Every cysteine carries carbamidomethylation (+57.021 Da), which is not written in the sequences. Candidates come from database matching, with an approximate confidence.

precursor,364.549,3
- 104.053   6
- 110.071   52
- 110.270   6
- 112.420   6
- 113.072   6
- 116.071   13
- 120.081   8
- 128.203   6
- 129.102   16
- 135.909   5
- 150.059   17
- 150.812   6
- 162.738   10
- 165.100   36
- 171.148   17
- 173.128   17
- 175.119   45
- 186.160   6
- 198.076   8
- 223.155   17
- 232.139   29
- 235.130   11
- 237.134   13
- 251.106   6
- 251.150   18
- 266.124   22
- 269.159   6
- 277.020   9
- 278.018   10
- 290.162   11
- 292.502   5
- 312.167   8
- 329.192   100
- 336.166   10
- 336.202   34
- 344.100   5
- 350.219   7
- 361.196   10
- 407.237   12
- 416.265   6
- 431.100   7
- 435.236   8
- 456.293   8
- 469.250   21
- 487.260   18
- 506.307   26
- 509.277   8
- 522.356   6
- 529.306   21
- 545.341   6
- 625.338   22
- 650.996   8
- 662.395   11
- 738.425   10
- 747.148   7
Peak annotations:
175.119  y1
232.139  y2
329.192  y3
165.100  y3(2+)
487.260  y5
336.202  b3
506.307  b5
662.395  b7
312.167  y3-17
469.250  y5-18
235.130  y5-18(2+)
625.338  y7-18
738.425  y8-18
171.148  a2
223.155  HL-28 internal
237.134  VH internal
251.150  HL internal
350.219  VHL internal
407.237  VHLG internal
110.071  imm(H)
Peptide call: VVHLGVGTPGR 0.99
PTMs: none
Calculated mass: 1090.6247 Da
Matched intensity: 62%
Backbone bonds with an ion: 7 of 10
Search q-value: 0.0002
Protein: Protein CMSS1 (CMSS1, Q9BQ75)
Position in protein: 205-215
Measured neutral mass: 1090.625 Da
Residues the ladder does not order: V1-H3, L4-G5

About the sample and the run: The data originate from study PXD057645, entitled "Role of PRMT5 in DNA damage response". Sample origin: Homo sapiens. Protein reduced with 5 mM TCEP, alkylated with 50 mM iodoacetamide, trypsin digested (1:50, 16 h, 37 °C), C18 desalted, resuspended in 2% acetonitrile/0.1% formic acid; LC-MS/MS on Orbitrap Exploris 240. Sample conditions: treatment: untreated. Peptides were generated by digestion with trypsin. Setup: Orbitrap Exploris 240, HCD.